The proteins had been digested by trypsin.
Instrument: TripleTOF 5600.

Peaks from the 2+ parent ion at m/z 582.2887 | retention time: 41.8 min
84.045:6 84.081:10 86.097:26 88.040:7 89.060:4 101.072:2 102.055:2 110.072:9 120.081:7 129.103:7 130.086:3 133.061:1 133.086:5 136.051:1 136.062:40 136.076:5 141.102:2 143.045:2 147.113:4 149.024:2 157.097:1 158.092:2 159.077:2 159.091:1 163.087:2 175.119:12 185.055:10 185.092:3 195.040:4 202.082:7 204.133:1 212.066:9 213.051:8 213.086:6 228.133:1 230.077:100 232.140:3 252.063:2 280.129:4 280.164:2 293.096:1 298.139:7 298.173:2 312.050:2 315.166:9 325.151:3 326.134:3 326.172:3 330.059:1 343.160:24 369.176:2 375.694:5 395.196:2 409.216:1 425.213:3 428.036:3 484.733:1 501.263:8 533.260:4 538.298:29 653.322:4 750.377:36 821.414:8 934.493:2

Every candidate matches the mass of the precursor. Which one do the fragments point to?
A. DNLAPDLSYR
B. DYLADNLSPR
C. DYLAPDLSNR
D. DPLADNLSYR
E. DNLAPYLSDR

DNLAPDLSYR, option A.

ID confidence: 0.99
Fragment annotation: 230.077 -> b2, 750.377 -> y6, 538.298 -> y4, 86.097 -> L/I immonium, 343.160 -> b3, 175.119 -> y1, 315.166 -> a3, 212.066 -> b2-18, 821.414 -> y7, 213.051 -> b2-17, 88.040 -> a1, 202.082 -> a2, 213.086 -> int(PD), 375.694 -> y6^2, 136.076 -> Y immonium, 653.322 -> y5, 185.092 -> int(PD-28), 325.151 -> b3-18, 326.172 -> int(PDL), 326.134 -> b3-17, 425.213 -> y3, 158.092 -> y1-17, 934.493 -> y8, 228.133 -> int(NL)